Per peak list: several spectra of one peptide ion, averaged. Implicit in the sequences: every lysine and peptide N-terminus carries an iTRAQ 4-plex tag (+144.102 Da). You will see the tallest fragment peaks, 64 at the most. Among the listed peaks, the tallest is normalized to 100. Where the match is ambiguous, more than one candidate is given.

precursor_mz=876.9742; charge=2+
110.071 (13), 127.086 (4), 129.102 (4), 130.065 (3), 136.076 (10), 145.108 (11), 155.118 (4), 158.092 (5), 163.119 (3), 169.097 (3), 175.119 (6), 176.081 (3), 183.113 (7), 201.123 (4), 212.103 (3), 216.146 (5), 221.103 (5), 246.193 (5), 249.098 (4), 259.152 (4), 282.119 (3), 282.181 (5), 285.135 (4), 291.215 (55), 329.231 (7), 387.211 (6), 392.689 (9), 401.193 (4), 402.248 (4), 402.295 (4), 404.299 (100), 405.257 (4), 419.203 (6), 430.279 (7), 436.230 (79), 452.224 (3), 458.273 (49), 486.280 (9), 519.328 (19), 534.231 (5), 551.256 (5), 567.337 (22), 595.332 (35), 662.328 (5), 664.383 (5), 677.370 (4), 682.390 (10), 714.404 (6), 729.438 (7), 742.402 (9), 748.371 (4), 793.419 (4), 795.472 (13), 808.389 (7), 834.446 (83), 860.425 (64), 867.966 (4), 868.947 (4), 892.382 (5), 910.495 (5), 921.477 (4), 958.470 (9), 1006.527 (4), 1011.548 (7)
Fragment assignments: 110.071 imm(H) | 136.076 imm(Y) | 145.108 intact tag | 216.146 b1 | 285.135 internal HF | 291.215 y1 | 329.231 b2 | 404.299 y2 | 430.279 a3 | 458.273 b3 | 519.328 y3 | 567.337 a4 | 595.332 b4 | 664.383 y4-H2O | 682.390 y4 | 714.404 a5 | 742.402 b5 | 795.472 y5 | 867.966 parent-H2O++ | 910.495 y6 | 958.470 b7 | 1011.548 y7
Possible sequences: {"ALEHFTDLYDIK": 0.99}
Bonds covered: 11 of 11 | Stretches of unproven order: none

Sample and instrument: Organism(s): Plasmodium falciparum. Fragmentation type: HCD.